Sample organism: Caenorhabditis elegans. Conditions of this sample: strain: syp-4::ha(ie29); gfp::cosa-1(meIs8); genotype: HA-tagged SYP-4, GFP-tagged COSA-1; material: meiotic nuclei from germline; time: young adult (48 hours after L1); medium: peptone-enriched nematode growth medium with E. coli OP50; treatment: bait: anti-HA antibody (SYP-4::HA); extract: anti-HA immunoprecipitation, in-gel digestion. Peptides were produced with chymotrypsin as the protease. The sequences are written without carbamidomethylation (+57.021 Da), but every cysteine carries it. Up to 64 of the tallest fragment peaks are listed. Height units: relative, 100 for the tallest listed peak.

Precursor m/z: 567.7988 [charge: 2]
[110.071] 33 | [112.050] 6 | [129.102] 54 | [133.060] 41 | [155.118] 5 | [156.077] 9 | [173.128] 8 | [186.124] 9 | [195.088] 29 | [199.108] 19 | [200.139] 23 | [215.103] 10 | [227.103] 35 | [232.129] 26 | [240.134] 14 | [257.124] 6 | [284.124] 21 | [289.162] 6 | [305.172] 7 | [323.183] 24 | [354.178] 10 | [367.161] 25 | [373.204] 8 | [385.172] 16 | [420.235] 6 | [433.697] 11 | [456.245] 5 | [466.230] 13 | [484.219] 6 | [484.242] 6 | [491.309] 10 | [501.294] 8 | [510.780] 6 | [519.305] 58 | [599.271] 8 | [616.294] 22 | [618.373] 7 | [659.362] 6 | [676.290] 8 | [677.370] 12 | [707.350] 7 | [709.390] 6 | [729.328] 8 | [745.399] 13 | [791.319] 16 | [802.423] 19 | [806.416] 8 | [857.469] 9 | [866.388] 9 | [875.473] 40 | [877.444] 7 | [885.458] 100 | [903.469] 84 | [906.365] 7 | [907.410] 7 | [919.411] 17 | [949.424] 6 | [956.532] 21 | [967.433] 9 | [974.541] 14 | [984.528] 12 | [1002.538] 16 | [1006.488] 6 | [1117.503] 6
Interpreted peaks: 133.06 = y_1 +N, 232.13 = y_2 +V, 616.29 = y_6, 195.09 = b_2 +HG, 323.18 = b_3 +K, 420.24 = b_4 +P, 519.31 = b_5 +V, 745.40 = b_7 +PE, 373.20 = b_7++, 802.42 = b_8 +G, 903.47 = b_9 +T, 1002.54 = b_10 +V, 215.10 = y_2-NH3, 599.27 = y_6-NH3, 305.17 = b_3-H2O, 501.29 = b_5-H2O, 885.46 = b_9-H2O, 984.53 = b_10-H2O, 491.31 = a_5, 875.47 = a_9, 974.54 = a_10, 186.12 = int(GK), 199.11 = int(PE-CO), 227.10 = int(PE), 284.12 = int(PEG), 385.17 = int(PEGT), 484.24 = int(PEGTV), 110.07 = imm H
Best candidate: HGKPVPEGTVN [99%]
Mods: none; Molecular formula: C49H79N15O16; Theoretical neutral mass: 1133.5829 Da; Share of listed intensity explained: 64%; From protein: transketolase (tkt-1, O17759); Residues: 257-267; Organism: Caenorhabditis elegans; Neutral mass: 1133.583 Da; Stretches of unproven order: H1-G2, P6-E7